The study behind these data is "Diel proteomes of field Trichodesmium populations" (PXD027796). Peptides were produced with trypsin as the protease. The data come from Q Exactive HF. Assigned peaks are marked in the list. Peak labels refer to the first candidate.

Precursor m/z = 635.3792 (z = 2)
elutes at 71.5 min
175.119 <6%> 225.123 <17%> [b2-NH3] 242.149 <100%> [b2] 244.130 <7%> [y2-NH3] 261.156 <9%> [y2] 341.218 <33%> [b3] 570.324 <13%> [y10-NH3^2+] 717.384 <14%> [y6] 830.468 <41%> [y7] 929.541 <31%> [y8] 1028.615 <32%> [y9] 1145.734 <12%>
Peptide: LQVVLNKDVNK (high)
Mods: none
Chemical formula: C56H100N16O17
Calculated monoisotopic mass: 1268.7452 Da
Neutral mass: 1268.744 Da
Order not shown by the fragments: L1-Q2, N6-V9, N10-K11